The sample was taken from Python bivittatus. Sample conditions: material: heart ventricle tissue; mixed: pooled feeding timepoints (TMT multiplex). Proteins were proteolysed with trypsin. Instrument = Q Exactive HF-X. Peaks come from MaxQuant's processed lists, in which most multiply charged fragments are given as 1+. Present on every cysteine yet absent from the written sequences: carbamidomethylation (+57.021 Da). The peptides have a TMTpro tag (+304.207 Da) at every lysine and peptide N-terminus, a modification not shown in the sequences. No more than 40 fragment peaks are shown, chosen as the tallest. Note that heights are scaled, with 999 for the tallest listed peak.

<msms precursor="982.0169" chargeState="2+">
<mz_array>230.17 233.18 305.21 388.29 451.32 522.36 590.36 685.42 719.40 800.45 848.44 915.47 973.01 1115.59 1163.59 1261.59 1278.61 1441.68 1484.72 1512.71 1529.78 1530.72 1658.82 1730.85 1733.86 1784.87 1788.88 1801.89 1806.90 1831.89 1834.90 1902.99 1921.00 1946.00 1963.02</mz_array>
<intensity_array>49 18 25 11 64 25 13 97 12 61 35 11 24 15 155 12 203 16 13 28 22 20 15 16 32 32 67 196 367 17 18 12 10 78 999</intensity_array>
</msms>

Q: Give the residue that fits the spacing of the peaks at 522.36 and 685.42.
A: Between the peaks lies a gap of 163.06, matching tyrosine (Y), for which the residue mass is 163.06.

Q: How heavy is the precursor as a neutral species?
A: 1962.019 Da, which is the difference m/z − 1.00728 multiplied by 2.

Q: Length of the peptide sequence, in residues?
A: It has 11 residues.

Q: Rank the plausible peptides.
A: EREESLDDYAK
Assignment confidence: almost certain, 99%

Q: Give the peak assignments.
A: 305.21 cleaved tag, 451.32 y1+, 522.36 y2+, 590.36 b2+, 685.42 y3+, 719.40 b3+, 800.45 y4+, 848.44 b4+, 915.47 y5+, 973.01 precursor-H2O++, 1115.59 y7+, 1163.59 b7+, 1261.59 b8-NH3+, 1278.61 b8+, 1441.68 b9+, 1484.72 a10+, 1512.71 b10+, 1529.78 y10+, 1963.02 precursor+

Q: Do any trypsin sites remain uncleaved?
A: The enzyme failed to cut after R2, giving a count of 1.

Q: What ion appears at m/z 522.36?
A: That's y2+ at m/z 522.36, in other words the last 2 residues (AK), charge 1+.

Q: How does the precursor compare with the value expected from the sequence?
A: With a calculated m/z of 982.0168, the error comes to +0.1 ppm.

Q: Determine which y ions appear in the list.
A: y1, y2, y3, y4, y5, y7 and y10.